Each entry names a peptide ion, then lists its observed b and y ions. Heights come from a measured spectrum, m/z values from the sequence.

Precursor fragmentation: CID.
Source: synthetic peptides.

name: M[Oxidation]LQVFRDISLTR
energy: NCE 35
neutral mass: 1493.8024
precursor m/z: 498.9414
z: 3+
175.119 = 34 y1
195.129 = 15 y3^2
238.645 = 9 y4^2
261.127 = 128 b2
276.167 = 29 y2
295.187 = 9 y5^2
389.185 = 194 b3
389.251 = 194 y3
396.215 = 61 b6^2
453.729 = 136 b7^2
476.283 = 416 y4
488.254 = 126 b4
510.271 = 52 b8^2
553.787 = 318 b9^2
553.819 = 318 y9^2
589.367 = 39 y5
610.329 = 31 b10^2
617.849 = 1000 y10^2
635.322 = 192 b5
674.391 = 123 y11^2
704.394 = 52 y6
791.423 = 8 b6
860.495 = 6 y7
906.450 = 35 b7
1007.563 = 1 y8
1019.534 = 7 b8
1106.566 = 1 b9
1106.632 = 1 y9
1219.650 = 1 b10
END

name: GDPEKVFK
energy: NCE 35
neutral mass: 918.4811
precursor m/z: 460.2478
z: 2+
147.113 = 7 y1
173.056 = 23 b2
261.176 = 1 y4^2
270.108 = 2 b3
294.181 = 15 y2
325.697 = 1 y5^2
374.224 = 1000 y6^2
387.195 = 1 b7^2
393.250 = 11 y3
399.151 = 7 b4
431.737 = 12 y7^2
521.345 = 24 y4
527.246 = 4 b5
626.314 = 14 b6
650.387 = 14 y5
747.440 = 108 y6
773.383 = 23 b7
END

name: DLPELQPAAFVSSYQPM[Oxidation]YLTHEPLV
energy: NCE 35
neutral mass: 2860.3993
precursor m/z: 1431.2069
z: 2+
455.214 = 32 b4
568.298 = 170 b5
594.325 = 49 y5
695.372 = 70 y6
696.356 = 283 b6
793.409 = 9 b7
797.385 = 13 y13^2
808.456 = 52 y7
864.446 = 108 b8
890.435 = 69 y15^2
935.483 = 216 b9
971.520 = 63 y8
999.487 = 47 y17^2
1082.552 = 162 b10
1083.532 = 351 y19^2
1118.555 = 110 y9
1147.562 = 138 y20^2
1181.620 = 294 b11
1204.104 = 7 y21^2
1215.608 = 1000 y10
1268.625 = 324 y22^2
1268.652 = 324 b12
1316.125 = 144 b23^2
1343.666 = 126 y11
1355.684 = 195 b13
1373.693 = 291 y24^2
1506.730 = 120 y12
1518.747 = 105 b14
1593.762 = 157 y13
1646.806 = 301 b15
1680.794 = 367 y14
1779.862 = 145 y15
1890.894 = 9 b17
1926.931 = 119 y16
1997.968 = 36 y17
END

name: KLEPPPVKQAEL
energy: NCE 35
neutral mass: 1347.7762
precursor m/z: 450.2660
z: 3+
132.102 = 36 y1
186.118 = 1 b3^2
234.644 = 2 b4^2
242.186 = 4 b2
261.145 = 8 y2
283.171 = 49 b5^2
331.697 = 89 b6^2
371.229 = 54 b3
381.231 = 26 b7^2
392.732 = 17 y7^2
441.258 = 35 y8^2
445.279 = 1 b8^2
460.240 = 2 y4
468.282 = 65 b4
489.785 = 25 y9^2
509.308 = 4 b9^2
544.827 = 104 b10^2
565.334 = 26 b5
588.335 = 48 y5
609.348 = 1000 b11^2
662.387 = 1 b6
687.404 = 25 y6
761.456 = 21 b7
784.456 = 38 y7
889.551 = 1 b8
978.562 = 1 y9
END

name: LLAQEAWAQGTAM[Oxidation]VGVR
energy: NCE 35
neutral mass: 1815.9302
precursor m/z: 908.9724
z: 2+
274.187 = 23 y2
298.213 = 11 b3
331.209 = 227 y3
426.271 = 44 b4
430.277 = 196 y4
503.261 = 21 y10^2
555.314 = 89 b5
577.313 = 223 y5
596.301 = 15 y11^2
626.351 = 177 b6
648.350 = 328 y6
696.340 = 18 y13^2
749.397 = 221 y7
760.370 = 115 y14^2
795.888 = 189 y15^2
806.419 = 997 y8
812.430 = 343 b7
852.430 = 27 y16^2
883.467 = 380 b8
934.477 = 723 y9
1005.515 = 1000 y10
1011.526 = 442 b9
1068.547 = 95 b10
1169.595 = 122 b11
1191.594 = 664 y11
1240.632 = 85 b12
1262.631 = 364 y12
1387.667 = 167 b13
1391.674 = 122 y13
1486.736 = 262 b14
1519.732 = 18 y14
1543.757 = 48 b15
1590.769 = 12 y15
1642.826 = 120 b16
END

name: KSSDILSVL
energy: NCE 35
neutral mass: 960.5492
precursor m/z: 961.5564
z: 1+
303.166 = 6 b3
318.202 = 1 y3
418.193 = 42 b4
431.286 = 3 y4
531.277 = 85 b5
544.370 = 4 y5
644.361 = 243 b6
659.397 = 2 y6
731.393 = 157 b7
746.429 = 3 y7
830.462 = 1000 b8
833.461 = 4 y8
END

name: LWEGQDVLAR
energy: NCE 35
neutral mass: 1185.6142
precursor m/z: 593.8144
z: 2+
175.119 = 25 y1
246.156 = 57 y2
287.171 = 1 y5^2
300.171 = 427 b2
351.201 = 1 y6^2
359.240 = 117 y3
379.711 = 1 y7^2
429.213 = 128 b3
444.233 = 8 y8^2
458.309 = 56 y4
486.235 = 23 b4
537.272 = 187 y9^2
573.336 = 110 y5
614.293 = 30 b5
701.394 = 57 y6
729.320 = 41 b6
758.416 = 461 y7
828.389 = 48 b7
887.458 = 1000 y8
941.473 = 65 b8
1012.510 = 32 b9
1073.537 = 12 y9
END

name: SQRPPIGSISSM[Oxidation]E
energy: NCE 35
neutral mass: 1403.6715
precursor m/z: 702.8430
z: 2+
216.098 = 40 b2
295.096 = 216 y2
340.198 = 11 b6^2
372.199 = 584 b3
382.128 = 157 y3
412.225 = 7 b8^2
469.160 = 355 y4
469.252 = 355 b4
512.283 = 39 b10^2
566.305 = 20 b5
582.244 = 133 y5
595.298 = 154 y11^2
629.316 = 696 b12^2
659.327 = 82 y12^2
669.276 = 107 y6
679.389 = 746 b6
726.297 = 380 y7
736.410 = 147 b7
823.442 = 186 b8
839.382 = 12 y8
936.434 = 969 y9
936.526 = 969 b9
1023.558 = 301 b10
1033.487 = 1000 y10
1110.590 = 208 b11
1189.588 = 252 y11
1257.626 = 15 b12
1317.647 = 1 y12
END

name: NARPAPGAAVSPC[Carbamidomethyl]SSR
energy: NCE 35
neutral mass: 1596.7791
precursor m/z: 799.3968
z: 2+
262.151 = 10 y2
342.188 = 214 b3
349.183 = 13 y3
368.198 = 22 b8^2
432.206 = 13 y8^2
439.241 = 8 b4
453.251 = 14 b10^2
496.767 = 14 b11^2
509.214 = 3 y4
510.278 = 77 b5
544.761 = 124 y11^2
580.280 = 20 y12^2
606.266 = 137 y5
607.331 = 34 b6
625.309 = 12 b13^2
628.806 = 28 y13^2
664.353 = 10 b7
693.298 = 135 y6
706.857 = 108 y14^2
735.390 = 82 b8
742.375 = 109 y15^2
792.367 = 75 y7
806.427 = 42 b9
863.404 = 99 y8
905.495 = 211 b10
934.441 = 29 y9
991.463 = 38 y10
992.527 = 329 b11
1088.515 = 386 y11
1089.580 = 89 b12
1159.552 = 35 y12
1249.611 = 32 b13
1256.605 = 1000 y13
1336.643 = 38 b14
1423.675 = 72 b15
END